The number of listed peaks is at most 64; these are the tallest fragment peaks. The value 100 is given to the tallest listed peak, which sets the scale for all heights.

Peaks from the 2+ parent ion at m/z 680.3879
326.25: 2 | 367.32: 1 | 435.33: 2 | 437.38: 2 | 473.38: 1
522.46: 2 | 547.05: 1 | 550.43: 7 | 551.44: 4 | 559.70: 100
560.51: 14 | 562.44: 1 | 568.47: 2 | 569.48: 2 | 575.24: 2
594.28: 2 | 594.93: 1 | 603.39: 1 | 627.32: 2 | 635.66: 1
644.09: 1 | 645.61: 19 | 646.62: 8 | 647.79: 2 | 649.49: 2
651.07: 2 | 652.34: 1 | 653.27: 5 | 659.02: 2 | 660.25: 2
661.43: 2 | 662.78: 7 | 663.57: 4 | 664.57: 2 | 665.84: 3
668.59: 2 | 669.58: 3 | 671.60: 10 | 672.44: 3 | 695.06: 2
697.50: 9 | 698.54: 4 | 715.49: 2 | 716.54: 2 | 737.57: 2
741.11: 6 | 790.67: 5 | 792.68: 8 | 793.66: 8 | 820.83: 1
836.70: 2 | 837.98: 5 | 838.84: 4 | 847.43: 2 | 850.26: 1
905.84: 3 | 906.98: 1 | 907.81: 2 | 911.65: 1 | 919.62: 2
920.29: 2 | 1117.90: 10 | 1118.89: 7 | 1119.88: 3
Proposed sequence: EIPDLFPILFR, 0.99
Modifications: none | Calculated monoisotopic mass: 1358.7598 Da | Mass error: +1.0 ppm | Explained intensity: 60% | Bond coverage: 4 of 10 | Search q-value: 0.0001 | Neutral mass: 1358.761 Da | Residues whose order the peaks leave open: E1-I2, P3-D4, P7-R11
Assigned peaks:
326.25: 2 [none] | 367.32: 1 [none] | 435.33: 2 [none] | 437.38: 2 [b(4)-H2O] | 473.38: 1 [none]
522.46: 2 [none] | 547.05: 1 [none] | 550.43: 7 [b(5)-H2O] | 551.44: 4 [none] | 559.70: 100 [y(9)++]
560.51: 14 [none] | 562.44: 1 [none] | 568.47: 2 [b(5)] | 569.48: 2 [none] | 575.24: 2 [none]
594.28: 2 [none] | 594.93: 1 [none] | 603.39: 1 [none] | 627.32: 2 [none] | 635.66: 1 [none]
644.09: 1 [none] | 645.61: 19 [y(5)] | 646.62: 8 [y(5) isotope] | 647.79: 2 [none] | 649.49: 2 [none]
651.07: 2 [none] | 652.34: 1 [none] | 653.27: 5 [none] | 659.02: 2 [none] | 660.25: 2 [none]
661.43: 2 [none] | 662.78: 7 [none] | 663.57: 4 [none] | 664.57: 2 [none] | 665.84: 3 [none]
668.59: 2 [none] | 669.58: 3 [none] | 671.60: 10 [precursor-H2O++] | 672.44: 3 [none] | 695.06: 2 [none]
697.50: 9 [b(6)-H2O] | 698.54: 4 [b(6)-H2O isotope] | 715.49: 2 [b(6)] | 716.54: 2 [none] | 737.57: 2 [none]
741.11: 6 [none] | 790.67: 5 [none] | 792.68: 8 [y(6)] | 793.66: 8 [none] | 820.83: 1 [none]
836.70: 2 [none] | 837.98: 5 [none] | 838.84: 4 [none] | 847.43: 2 [none] | 850.26: 1 [none]
905.84: 3 [y(7)] | 906.98: 1 [y(7) isotope] | 907.81: 2 [none] | 911.65: 1 [none] | 919.62: 2 [none]
920.29: 2 [none] | 1117.90: 10 [y(9)] | 1118.89: 7 [y(9) isotope] | 1119.88: 3 [none]

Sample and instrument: Organism: Selaginella moellendorffii. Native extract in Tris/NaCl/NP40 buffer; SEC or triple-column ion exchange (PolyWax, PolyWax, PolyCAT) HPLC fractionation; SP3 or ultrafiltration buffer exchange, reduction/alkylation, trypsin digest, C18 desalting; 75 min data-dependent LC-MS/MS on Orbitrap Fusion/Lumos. Sample conditions: run type: fraction series; material: green tissue; extract: native protein extract, size exclusion chromatography; fraction: SEC fraction 20. Proteins were proteolysed with trypsin. Which instrument? Orbitrap Fusion Lumos. Fragments were measured at unit resolution, so match them within 0.5 m/z.